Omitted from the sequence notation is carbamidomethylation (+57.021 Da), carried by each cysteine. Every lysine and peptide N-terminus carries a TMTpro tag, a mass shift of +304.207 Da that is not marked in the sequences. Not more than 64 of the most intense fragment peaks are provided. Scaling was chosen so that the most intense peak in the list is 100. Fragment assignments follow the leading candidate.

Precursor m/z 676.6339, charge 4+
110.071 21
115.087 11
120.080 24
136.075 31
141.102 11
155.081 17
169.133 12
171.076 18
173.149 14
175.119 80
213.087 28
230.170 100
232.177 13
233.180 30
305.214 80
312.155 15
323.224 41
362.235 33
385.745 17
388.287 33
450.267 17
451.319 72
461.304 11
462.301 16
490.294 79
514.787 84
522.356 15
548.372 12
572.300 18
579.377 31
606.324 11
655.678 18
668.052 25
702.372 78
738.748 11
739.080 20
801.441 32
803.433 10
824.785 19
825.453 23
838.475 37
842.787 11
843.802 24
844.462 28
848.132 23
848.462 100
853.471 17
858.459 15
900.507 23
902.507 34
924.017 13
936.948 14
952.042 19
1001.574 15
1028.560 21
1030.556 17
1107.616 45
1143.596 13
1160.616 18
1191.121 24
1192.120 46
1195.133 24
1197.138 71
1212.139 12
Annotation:
- Imm-Y, 136.075
- y(1)+, 175.119
- internal PD, 213.087
- tag ion, 305.214
- internal PDV, 312.155
- b(1)+, 362.235
- y(3)++, 385.745
- y(4)++, 450.267
- a(2)+, 462.301
- b(2)+, 490.294
- y(5)++, 514.787
- y(6)++, 572.300
- y(11)+++, 668.052
- b(4)+, 702.372
- y(13)+++, 738.748
- y(13)+++ 13C, 739.080
- b(5)+, 801.441
- b(10)++, 838.475
- b(14)+++, 843.802
- y(8)-NH3++, 844.462
- b(6)+, 900.507
- y(9)++, 902.507
- y(10)++, 952.042
- y(11)++, 1001.574
- y(5)+, 1028.560
- y(13)++, 1107.616
- y(6)+, 1143.596
Putative peptide: GQPDVVVKEDEEYKR
Est. probability: 99%
Modified residues: only the fixed ones
Elemental formula: C101[13C]21H198N24[15N]6O37
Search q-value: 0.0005
Source protein: Acetyl-CoA acetyltransferase, mitochondrial (ACAT1, P24752)
Neutral mass: 2702.506 Da
Order not shown by the fragments: P3-D4, V7-E9, Y13-K14

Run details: Organism of origin: Homo sapiens. The sample was digested using trypsin. Instrument: Orbitrap Exploris 480; fragmentation: HCD.